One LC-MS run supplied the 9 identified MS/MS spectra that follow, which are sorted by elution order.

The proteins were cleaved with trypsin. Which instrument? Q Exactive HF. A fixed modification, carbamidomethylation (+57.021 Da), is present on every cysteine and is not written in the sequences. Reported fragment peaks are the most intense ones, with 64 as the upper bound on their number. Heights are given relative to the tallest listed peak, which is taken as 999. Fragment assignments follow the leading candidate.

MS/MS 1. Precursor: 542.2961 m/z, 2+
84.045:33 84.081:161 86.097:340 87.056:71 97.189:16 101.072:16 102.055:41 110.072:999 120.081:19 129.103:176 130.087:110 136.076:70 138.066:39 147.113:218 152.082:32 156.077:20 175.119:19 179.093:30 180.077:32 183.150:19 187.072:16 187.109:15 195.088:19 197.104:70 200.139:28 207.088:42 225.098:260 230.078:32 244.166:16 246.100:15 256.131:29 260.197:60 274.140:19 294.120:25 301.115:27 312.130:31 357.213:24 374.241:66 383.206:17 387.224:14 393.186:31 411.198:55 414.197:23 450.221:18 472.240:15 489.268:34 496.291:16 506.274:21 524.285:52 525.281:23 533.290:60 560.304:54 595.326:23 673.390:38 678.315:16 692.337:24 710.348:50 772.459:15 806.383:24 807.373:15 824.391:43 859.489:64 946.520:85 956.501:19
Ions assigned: 84.081 = imm. K-NH3, 86.097 = imm. L/I, 87.056 = imm. N, 110.072 = imm. H, 129.103 = y1-H2O, 130.087 = y1-NH3, 147.113 = y1, 187.072 = internal AD, 187.109 = internal SV, 197.104 = a2, 207.088 = b2-H2O, 225.098 = b2, 230.078 = internal DN, 256.131 = internal SSV-H2O, 260.197 = y2, 274.140 = internal SSV, 294.120 = b3-H2O, 301.115 = internal ADN, 312.130 = b3, 357.213 = y3-NH3, 374.241 = y3, 383.206 = a4, 387.224 = internal SSVI, 393.186 = b4-H2O, 411.198 = b4, 414.197 = internal IADN, 472.240 = y4-NH3, 489.268 = y4, 496.291 = a5, 506.274 = b5-H2O, 524.285 = b5, 533.290 = precursor-H2O 2+, 560.304 = y5, 595.326 = b6, 673.390 = y6, 692.337 = b7-H2O, 710.348 = b7, 772.459 = y7, 806.383 = b8-H2O, 824.391 = b8, 859.489 = y8, 946.520 = y9
Interpretation: HSSVIADNLK
Estimated probability: 99%
Calculated mass: 1082.5720 Da
Observed mass: 1082.578 Da

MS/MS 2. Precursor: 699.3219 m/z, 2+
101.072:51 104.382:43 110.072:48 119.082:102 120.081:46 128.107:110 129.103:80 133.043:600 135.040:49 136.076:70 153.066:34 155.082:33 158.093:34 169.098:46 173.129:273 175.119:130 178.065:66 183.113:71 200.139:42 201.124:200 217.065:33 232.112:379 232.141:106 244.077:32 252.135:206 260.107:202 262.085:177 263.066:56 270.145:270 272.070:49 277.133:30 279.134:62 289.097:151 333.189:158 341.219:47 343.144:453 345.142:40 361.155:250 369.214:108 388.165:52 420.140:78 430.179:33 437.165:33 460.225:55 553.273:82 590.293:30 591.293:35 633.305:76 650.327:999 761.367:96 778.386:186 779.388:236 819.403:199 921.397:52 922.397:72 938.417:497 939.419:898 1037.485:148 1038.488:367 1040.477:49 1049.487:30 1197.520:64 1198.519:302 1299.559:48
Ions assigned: 101.072 = imm. Q, 133.043 = imm. C(cam), 136.076 = imm. Y, 155.082 = internal PG, 158.093 = y1-NH3, 173.129 = a2, 175.119 = y1, 183.113 = b2-H2O, 201.124 = b2, 232.112 = internal CV-CO, 232.141 = y2, 244.077 = internal TC-H2O, 260.107 = internal CV, 262.085 = internal TC, 289.097 = internal CQ, 333.189 = y3, 343.144 = b3-H2O, 361.155 = b3, 388.165 = internal VCQ, 420.140 = internal CVC, 460.225 = b4, 553.273 = y5, 633.305 = y6-NH3, 650.327 = y6, 761.367 = y7-NH3, 778.386 = y7, 921.397 = y8-NH3, 938.417 = y8, 1037.485 = y9, 1197.520 = y10
Interpretation: VTCVCQPGYTGR
Estimated probability: 99%
Calculated mass: 1396.6228 Da
Observed mass: 1396.629 Da

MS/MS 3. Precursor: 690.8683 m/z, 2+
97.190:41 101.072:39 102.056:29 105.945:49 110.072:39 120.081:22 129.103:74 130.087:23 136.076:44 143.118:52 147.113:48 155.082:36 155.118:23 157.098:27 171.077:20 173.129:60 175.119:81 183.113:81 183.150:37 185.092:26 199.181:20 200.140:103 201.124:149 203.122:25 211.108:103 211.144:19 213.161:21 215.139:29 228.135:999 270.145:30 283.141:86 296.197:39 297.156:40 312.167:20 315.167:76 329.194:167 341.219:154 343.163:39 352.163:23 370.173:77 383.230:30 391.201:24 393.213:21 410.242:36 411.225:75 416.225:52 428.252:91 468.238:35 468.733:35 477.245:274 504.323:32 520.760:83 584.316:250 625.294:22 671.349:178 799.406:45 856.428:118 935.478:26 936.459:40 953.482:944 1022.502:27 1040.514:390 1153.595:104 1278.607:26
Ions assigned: 101.072 = imm. Q, 155.082 = internal PG, 157.098 = internal SP-CO, 173.129 = internal IS-CO, 175.119 = y1, 183.113 = internal IS-H2O, 185.092 = internal SP, 200.140 = a2, 201.124 = internal IS, 211.108 = b2-NH3, 228.135 = b2, 283.141 = internal PGQ, 297.156 = internal NIS-H2O, 312.167 = y3-NH3, 315.167 = internal NIS, 329.194 = y3, 341.219 = b3, 343.163 = internal SPAS, 370.173 = internal SPGQ, 391.201 = y8-H2O 2+, 410.242 = b4-H2O, 411.225 = b4-NH3, 416.225 = y4, 428.252 = b4, 468.238 = y10-H2O 2+, 468.733 = y10-NH3 2+, 477.245 = y10 2+, 520.760 = y11 2+, 584.316 = y6, 671.349 = y7, 799.406 = y8, 856.428 = y9, 935.478 = y10-H2O, 936.459 = y10-NH3, 953.482 = y10, 1022.502 = y11-H2O, 1040.514 = y11, 1153.595 = y12
Interpretation: LNISPGQSPASPGR
Estimated probability: 99%
Calculated mass: 1379.7157 Da
Observed mass: 1379.722 Da

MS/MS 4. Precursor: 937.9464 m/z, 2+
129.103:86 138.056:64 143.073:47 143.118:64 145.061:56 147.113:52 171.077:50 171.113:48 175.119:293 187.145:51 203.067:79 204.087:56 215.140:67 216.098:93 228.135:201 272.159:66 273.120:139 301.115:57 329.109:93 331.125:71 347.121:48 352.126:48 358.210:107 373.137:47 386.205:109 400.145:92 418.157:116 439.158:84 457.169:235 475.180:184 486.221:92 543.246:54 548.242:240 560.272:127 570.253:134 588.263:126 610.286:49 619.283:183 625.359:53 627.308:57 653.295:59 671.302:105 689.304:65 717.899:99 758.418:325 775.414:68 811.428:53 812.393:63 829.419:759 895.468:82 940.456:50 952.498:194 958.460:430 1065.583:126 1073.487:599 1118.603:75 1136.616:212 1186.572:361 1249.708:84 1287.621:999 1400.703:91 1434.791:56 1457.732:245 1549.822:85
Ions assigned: 143.118 = internal GI-CO, 145.061 = internal SG, 171.113 = internal GI, 175.119 = y1, 187.145 = internal IT-CO, 203.067 = b2, 215.140 = internal IT, 216.098 = internal SGA, 272.159 = internal GIT, 273.120 = y2-NH3, 329.109 = b4-H2O, 331.125 = internal DSGA, 347.121 = b4, 400.145 = b5-H2O, 418.157 = b5, 457.169 = b6-H2O, 475.180 = b6, 548.242 = y5, 560.272 = a7, 570.253 = b7-H2O, 588.263 = b7, 619.283 = y6, 671.302 = b8-H2O, 812.393 = y8-NH3, 829.419 = y8, 940.456 = y9-H2O, 958.460 = y9, 1073.487 = y10, 1186.572 = y11, 1287.621 = y12, 1400.703 = y13, 1457.732 = y14
Interpretation: SDSGAGITIDEPLAGSNDR
Estimated probability: 99%
Calculated mass: 1873.8654 Da
Observed mass: 1873.878 Da

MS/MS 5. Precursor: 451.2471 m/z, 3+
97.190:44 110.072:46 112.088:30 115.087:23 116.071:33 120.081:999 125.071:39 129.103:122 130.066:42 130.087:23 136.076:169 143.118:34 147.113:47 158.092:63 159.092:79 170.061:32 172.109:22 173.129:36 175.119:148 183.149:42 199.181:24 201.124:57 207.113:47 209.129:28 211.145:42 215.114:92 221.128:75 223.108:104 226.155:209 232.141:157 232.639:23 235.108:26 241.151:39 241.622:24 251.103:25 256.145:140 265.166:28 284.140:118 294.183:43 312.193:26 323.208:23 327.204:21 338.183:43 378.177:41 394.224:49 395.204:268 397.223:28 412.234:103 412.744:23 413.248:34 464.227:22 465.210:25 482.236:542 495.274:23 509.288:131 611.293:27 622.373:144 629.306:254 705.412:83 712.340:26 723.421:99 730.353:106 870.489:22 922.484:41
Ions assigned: 112.088 = imm. R-NH3, 120.081 = imm. F, 136.076 = imm. Y, 158.092 = y1-NH3, 159.092 = imm. W, 175.119 = y1, 183.149 = internal PL-CO, 207.113 = internal FS-CO, 209.129 = b2-NH3, 211.145 = internal PL, 215.114 = y2-NH3, 223.108 = internal SY-CO, 226.155 = b2, 232.141 = y2, 235.108 = internal FS, 241.622 = y4 2+, 251.103 = internal SY, 256.145 = internal PW-CO, 284.140 = internal PW, 294.183 = internal PLT-H2O, 312.193 = internal PLT, 378.177 = y3-NH3, 394.224 = b3-H2O, 395.204 = y3, 397.223 = internal WPL, 412.234 = b3, 464.227 = y4-H2O, 465.210 = y4-NH3, 482.236 = y4, 509.288 = b4, 611.293 = y5-H2O, 622.373 = b5, 629.306 = y5, 705.412 = b6-H2O, 712.340 = y6-H2O, 723.421 = b6, 730.353 = y6, 870.489 = b7, 922.484 = y8-H2O
Interpretation: KPWPLTFSYGR
Estimated probability: 99%
Calculated mass: 1350.7085 Da
Observed mass: 1350.719 Da

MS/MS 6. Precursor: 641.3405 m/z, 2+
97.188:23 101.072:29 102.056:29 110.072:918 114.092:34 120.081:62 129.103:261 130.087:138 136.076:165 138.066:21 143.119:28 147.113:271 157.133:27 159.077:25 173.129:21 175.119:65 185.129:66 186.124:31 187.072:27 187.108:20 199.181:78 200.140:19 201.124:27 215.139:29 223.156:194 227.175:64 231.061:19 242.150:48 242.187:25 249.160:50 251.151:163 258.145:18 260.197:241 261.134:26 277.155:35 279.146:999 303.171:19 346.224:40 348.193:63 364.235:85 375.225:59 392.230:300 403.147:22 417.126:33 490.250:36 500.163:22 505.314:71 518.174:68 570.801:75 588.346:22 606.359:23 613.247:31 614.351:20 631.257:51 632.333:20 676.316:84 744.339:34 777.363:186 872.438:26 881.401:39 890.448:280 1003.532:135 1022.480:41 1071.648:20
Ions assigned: 102.056 = imm. E, 110.072 = imm. H, 114.092 = a1, 129.103 = y1-H2O, 130.087 = y1-NH3, 147.113 = y1, 159.077 = internal TG, 187.072 = internal GE, 199.181 = internal II-CO, 215.139 = internal IT, 227.175 = internal II, 231.061 = internal DD, 242.187 = y2-H2O, 251.151 = a2, 260.197 = y2, 261.134 = b2-H2O, 279.146 = b2, 364.235 = a3, 375.225 = y3, 392.230 = b3, 403.147 = internal TGED, 417.126 = internal GEDD, 490.250 = y4, 505.314 = b4, 570.801 = y10 2+, 588.346 = b5-H2O, 606.359 = b5, 632.333 = precursor-H2O 2+, 676.316 = y6, 777.363 = y7, 872.438 = y8-H2O, 890.448 = y8, 1003.532 = y9, 1022.480 = b9
Interpretation: [Acetyl]-VHIITGEDDLK
Estimated probability: 99%
Calculated mass: 1280.6612 Da
Observed mass: 1280.666 Da

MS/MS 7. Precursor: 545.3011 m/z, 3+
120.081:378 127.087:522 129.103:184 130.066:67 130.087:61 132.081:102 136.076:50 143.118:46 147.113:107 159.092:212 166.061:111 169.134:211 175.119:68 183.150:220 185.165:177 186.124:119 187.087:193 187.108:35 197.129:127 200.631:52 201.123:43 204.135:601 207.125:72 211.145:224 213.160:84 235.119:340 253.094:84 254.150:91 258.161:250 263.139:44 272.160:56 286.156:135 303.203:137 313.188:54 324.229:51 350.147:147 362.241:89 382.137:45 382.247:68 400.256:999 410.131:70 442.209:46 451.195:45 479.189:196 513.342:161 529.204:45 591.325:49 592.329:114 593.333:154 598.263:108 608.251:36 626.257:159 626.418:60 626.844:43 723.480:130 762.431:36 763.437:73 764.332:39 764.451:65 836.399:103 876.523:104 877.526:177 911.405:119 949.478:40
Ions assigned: 120.081 = imm. F, 129.103 = y1-H2O, 130.087 = y1-NH3, 147.113 = y1, 159.092 = imm. W, 169.134 = internal PV-CO, 183.150 = internal PL-CO, 186.124 = y2-H2O, 187.108 = y2-NH3, 197.129 = internal PV, 200.631 = y4 2+, 204.135 = y2, 207.125 = internal PH-CO, 211.145 = internal PL, 235.119 = internal PH, 253.094 = internal HD, 254.150 = internal PVG, 258.161 = a2, 286.156 = b2, 303.203 = y3, 324.229 = internal PLI, 350.147 = internal PHD, 362.241 = y7 2+, 382.137 = internal HDE, 382.247 = y4-H2O, 400.256 = y4, 479.189 = internal PHDE, 513.342 = y5, 529.204 = internal HDEF, 626.257 = internal PHDEF, 626.418 = y6, 723.480 = y7, 764.332 = b6, 911.405 = b7
Interpretation: VWPHDEFPLIPVGK
Estimated probability: 99%
Calculated mass: 1632.8664 Da
Observed mass: 1632.881 Da

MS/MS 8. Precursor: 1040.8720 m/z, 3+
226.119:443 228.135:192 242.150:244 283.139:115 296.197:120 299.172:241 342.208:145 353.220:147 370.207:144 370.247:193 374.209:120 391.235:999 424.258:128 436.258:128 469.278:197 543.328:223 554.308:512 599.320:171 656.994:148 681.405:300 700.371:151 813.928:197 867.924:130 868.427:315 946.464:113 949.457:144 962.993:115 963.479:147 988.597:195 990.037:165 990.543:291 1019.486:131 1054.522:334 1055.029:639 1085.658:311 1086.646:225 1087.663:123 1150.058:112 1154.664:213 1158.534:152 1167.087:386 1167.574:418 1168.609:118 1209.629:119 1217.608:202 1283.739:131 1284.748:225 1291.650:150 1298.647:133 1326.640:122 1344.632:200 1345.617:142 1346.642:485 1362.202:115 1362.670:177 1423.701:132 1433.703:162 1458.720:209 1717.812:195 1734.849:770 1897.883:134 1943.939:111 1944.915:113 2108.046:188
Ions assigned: 228.135 = internal VGA, 299.172 = internal VGAA, 374.209 = y3-NH3, 391.235 = y3, 436.258 = internal PQPL, 469.278 = b6, 599.320 = internal PQPLY, 867.924 = y16 2+, 949.457 = y17 2+, 1054.522 = y19 2+, 1055.029 = y19 2+ iso1, 1167.087 = y21 2+, 1209.629 = y12, 1217.608 = y22 2+, 1326.640 = y24 2+, 1362.202 = y25 2+, 1717.812 = y16-NH3, 1734.849 = y16, 1897.883 = y17, 2108.046 = y19
Interpretation: GLVGAAAFTPQPLYPQYHSAQSTSSGIPFK
Estimated probability: 90%
Calculated mass: 3119.5716 Da
Observed mass: 3119.594 Da

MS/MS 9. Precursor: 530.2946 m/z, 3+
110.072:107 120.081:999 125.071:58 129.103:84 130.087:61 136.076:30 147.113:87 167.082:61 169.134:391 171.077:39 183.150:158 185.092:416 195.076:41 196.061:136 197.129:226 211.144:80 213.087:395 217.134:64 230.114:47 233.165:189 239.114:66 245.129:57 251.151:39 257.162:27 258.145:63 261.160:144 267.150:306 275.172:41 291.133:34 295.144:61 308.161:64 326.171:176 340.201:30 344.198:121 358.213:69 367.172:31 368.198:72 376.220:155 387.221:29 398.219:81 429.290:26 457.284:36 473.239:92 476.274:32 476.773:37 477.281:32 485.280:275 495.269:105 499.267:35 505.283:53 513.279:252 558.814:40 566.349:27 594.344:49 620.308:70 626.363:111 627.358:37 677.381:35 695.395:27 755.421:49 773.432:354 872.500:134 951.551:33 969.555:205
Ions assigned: 110.072 = imm. H, 120.081 = imm. F, 129.103 = y1-H2O, 130.087 = y1-NH3, 147.113 = y1, 169.134 = internal PV-CO, 183.150 = internal PI-CO, 185.092 = a2, 195.076 = b2-H2O, 197.129 = internal PV, 211.144 = internal PI, 213.087 = b2, 217.134 = internal FP-CO, 230.114 = internal TQ, 233.165 = internal IF-CO, 239.114 = internal HT, 245.129 = internal FP, 251.151 = internal IH, 257.162 = y2-H2O, 258.145 = y2-NH3, 261.160 = internal IF, 267.150 = internal FF-CO, 275.172 = y2, 295.144 = internal FF, 308.161 = b3-H2O, 326.171 = b3, 344.198 = internal FPV, 358.213 = y3-H2O, 367.172 = internal HTQ, 376.220 = y3, 387.221 = y6 2+, 398.219 = internal FIH, 457.284 = internal PVFI, 473.239 = b4, 476.274 = y8-H2O 2+, 476.773 = y8-H2O 2+ iso1, 485.280 = y8 2+, 495.269 = y4-H2O, 499.267 = internal FIHT, 505.283 = internal PIFF, 513.279 = y4, 558.814 = y9 2+, 594.344 = internal PVFIH, 620.308 = b5, 626.363 = y5, 755.421 = y6-H2O, 773.432 = y6, 872.500 = y7, 951.551 = y8-H2O, 969.555 = y8
Interpretation: DPIFFPVFIHTQK
Estimated probability: 99%
Calculated mass: 1587.8449 Da
Observed mass: 1587.862 Da